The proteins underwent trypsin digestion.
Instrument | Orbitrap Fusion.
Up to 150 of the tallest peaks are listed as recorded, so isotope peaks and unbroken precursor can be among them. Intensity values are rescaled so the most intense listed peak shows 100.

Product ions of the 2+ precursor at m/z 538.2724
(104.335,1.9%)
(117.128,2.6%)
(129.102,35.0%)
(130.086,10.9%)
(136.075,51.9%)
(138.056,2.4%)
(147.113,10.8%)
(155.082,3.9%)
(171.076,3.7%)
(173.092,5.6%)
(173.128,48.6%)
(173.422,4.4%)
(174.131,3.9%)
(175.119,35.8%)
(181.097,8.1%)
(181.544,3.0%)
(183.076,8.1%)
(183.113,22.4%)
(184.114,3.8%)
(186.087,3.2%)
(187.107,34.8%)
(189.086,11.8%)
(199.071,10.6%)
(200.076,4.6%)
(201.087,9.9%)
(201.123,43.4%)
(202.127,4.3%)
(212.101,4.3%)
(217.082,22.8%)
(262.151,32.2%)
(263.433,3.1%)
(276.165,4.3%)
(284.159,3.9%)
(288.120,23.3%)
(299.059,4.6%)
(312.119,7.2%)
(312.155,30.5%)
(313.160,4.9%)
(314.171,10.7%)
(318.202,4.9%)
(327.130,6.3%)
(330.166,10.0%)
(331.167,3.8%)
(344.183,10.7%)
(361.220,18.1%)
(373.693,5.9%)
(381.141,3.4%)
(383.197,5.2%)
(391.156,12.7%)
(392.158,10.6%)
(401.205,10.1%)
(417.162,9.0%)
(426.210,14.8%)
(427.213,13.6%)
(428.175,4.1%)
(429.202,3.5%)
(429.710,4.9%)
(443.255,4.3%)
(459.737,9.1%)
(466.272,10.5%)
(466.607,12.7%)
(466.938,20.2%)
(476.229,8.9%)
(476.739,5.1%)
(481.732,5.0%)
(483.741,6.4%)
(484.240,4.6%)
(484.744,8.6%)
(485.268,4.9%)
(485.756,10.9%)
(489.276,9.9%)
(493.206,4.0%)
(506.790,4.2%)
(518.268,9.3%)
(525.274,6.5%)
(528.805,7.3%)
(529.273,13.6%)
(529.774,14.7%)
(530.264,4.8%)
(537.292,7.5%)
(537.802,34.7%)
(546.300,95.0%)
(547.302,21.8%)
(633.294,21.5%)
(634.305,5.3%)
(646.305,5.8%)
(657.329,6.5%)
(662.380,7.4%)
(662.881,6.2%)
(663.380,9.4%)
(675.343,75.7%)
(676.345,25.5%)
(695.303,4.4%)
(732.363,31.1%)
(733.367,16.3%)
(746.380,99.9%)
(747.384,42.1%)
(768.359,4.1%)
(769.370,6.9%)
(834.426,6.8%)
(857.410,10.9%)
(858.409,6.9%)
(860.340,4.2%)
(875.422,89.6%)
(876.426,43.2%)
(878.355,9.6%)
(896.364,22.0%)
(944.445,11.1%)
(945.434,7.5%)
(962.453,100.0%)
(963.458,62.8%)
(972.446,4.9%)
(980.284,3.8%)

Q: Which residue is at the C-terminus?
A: Arginine (R)

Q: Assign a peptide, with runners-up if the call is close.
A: ISEAEGQVSR
Assignment confidence: confident, 99%

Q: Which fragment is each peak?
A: int. EA-CO 173.09; a2+ 173.13; a2+ M+1 174.13; y1+ 175.12; int. EA-H2O 183.08; b2-H2O+ 183.11; b2-H2O+ M+1 184.11; int. GQ 186.09; int. VS 187.11; int. SE-CO 189.09; int. SE-H2O 199.07; int. EA 201.09; b2+ 201.12; b2+ M+1 202.13; int. SE 217.08; y2+ 262.15; int. SEA 288.12; b3-H2O+ 312.16; b3-H2O+ M+1 313.16; b3+ 330.17; b3+ M+1 331.17; y3+ 361.22; y7++ 373.69; b4-H2O+ 383.20; b4+ 401.21; int. SEAE 417.16; y9++ 481.73; y4+ 489.28; precursor-H2O++ 529.27; precursor-H2O++ M+1 529.77; y5+ 546.30; y5+ M+1 547.30; y6-H2O+ 657.33; y6+ 675.34; y6+ M+1 676.35; y7+ 746.38; y7+ M+1 747.38; y8-H2O+ 857.41; y8-H2O+ M+1 858.41; y8+ 875.42; y8+ M+1 876.43; y9-H2O+ 944.45; y9-NH3+ 945.43; y9+ 962.45; y9+ M+1 963.46

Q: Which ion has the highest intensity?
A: Peak m/z 962.453 -> y9+: the last 9 residues (SEAEGQVSR), charge 1+.

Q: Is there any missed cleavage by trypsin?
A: Count: 0.